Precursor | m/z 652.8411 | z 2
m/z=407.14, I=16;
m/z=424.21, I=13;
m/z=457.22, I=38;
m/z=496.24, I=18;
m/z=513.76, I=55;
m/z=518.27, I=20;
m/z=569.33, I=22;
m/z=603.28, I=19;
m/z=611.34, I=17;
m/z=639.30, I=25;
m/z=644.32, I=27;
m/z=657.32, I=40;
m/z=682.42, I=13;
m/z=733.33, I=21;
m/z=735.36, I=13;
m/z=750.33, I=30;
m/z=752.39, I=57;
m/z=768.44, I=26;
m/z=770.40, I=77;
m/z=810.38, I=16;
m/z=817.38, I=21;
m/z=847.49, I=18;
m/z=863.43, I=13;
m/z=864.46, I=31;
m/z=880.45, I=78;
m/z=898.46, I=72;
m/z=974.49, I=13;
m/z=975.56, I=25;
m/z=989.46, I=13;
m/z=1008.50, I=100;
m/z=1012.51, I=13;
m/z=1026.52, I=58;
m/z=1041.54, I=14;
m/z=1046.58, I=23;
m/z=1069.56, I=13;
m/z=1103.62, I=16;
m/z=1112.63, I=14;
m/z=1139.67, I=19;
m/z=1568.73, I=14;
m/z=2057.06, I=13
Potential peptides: {"EEAQKAIQQLF": "99%"}
Chemical formula: C58H93N15O19
Calculated monoisotopic mass: 1303.6772 Da
Mass error: -7.3 ppm
Intensity explained: 59%
Cleavages seen: 7 of 10
Organism: Homo sapiens
Order not fixed by the main ion series: K5-A6, L10-F11
Peak identities: 513.76 [b9²⁺], 518.27 [y4-NH3], 639.30 [b6-H2O], 644.32 [parent-NH3²⁺], 657.32 [b6], 752.39 [b7-H2O], 770.40 [b7], 847.49 [y7], 880.45 [b8-H2O], 898.46 [b8], 975.56 [y8], 1008.50 [b9-H2O], 1026.52 [b9], 1046.58 [y9]

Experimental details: The sample is from Homo sapiens. Sample conditions: material: pleural effusion cells; clinical group: epithelioid malignant pleural mesothelioma; extract: HLA class I peptides (W6/32 immunoprecipitation). Sample preparation did not include digestion with a protease. Instrument | Bruker Daltonics timsTOF series.